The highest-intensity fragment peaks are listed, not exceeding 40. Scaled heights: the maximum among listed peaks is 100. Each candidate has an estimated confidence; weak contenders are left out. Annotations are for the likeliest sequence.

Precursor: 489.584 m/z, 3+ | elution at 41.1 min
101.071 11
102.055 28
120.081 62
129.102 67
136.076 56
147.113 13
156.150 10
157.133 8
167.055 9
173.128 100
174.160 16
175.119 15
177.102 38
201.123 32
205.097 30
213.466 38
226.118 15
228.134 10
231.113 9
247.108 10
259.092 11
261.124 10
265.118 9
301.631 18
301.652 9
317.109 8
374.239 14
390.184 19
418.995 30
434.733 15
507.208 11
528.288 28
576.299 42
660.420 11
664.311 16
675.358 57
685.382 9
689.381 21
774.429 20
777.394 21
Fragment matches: 147.113 (y1) | 374.239 (y3) | 576.299 (y5) | 689.381 (y6) | 507.208 (b4) | 129.102 (y1-H2O) | 231.113 (b2-H2O) | 102.055 (Imm-E) | 120.081 (Imm-F)
Likeliest peptide: FTEEISALSDNLK (90%)
Mods: none | Molecular formula: C64H103N15O24 | Share of listed intensity explained: 28% | Organism: Xenopus laevis

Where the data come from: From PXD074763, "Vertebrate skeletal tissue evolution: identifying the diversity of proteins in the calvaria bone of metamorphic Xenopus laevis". Sample: Xenopus laevis. Experimental condition: material: calvaria bone (frontoparietal); time: stage NF60 (metamorphic tadpole). Digestion: trypsin. Note that the data were acquired on Q Exactive HF-X with HCD fragmentation.